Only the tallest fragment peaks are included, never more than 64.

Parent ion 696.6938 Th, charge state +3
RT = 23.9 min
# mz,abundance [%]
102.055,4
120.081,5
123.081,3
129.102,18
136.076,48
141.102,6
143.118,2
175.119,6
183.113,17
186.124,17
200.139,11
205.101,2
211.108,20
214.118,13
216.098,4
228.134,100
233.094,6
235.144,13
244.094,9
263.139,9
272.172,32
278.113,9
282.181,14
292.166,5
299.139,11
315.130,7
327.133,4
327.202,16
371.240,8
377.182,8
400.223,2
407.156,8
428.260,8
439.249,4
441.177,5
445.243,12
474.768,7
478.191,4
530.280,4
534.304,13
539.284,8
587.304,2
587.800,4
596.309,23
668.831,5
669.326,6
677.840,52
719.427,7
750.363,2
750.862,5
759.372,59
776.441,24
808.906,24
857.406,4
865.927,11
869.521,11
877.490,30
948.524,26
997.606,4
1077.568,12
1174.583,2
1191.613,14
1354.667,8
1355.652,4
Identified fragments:
- 175.119: y1
- 272.172: y2
- 371.240: y3
- 186.124: y3++
- 534.304: y4
- 719.427: y6
- 776.441: y7
- 877.490: y8
- 439.249: y8++
- 948.524: y9
- 474.768: y9++
- 1077.568: y10
- 539.284: y10++
- 1191.613: y11
- 596.309: y11++
- 1354.667: y12
- 677.840: y12++
- 759.372: y13++
- 808.906: y14++
- 530.280: y10-H2O++
- 1174.583: y11-NH3
- 587.304: y11-H2O++
- 587.800: y11-NH3++
- 668.831: y12-H2O++
- 669.326: y12-NH3++
- 750.363: y13-H2O++
- 750.862: y13-NH3++
- 216.098: internal TGG
- 235.144: internal VY-CO
- 244.094: internal NE
- 263.139: internal VY
- 278.113: internal YN
- 292.166: internal KY
- 299.139: internal YY-CO
- 315.130: internal NEA
- 327.133: internal YY
- 407.156: internal YNE
- 441.177: internal YYN
- 478.191: internal YNEA
- 102.055: imm(E)
- 136.076: imm(Y)
Peptide: DRISVYYNEATGGKYVPR (high)
Modifications: none
Molecular formula: C93H142N26O29
Precursor error: +7.6 ppm
Cleavages seen: 13 of 17
From protein: Tubulin beta chain (TUBB, P07437)
Location: 45-62
Order taken from the database: D1-S4, G13-K14

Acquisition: The origin of the sample is Homo sapiens. Experimental condition: material: ejaculated spermatozoa. Fragmented using HCD.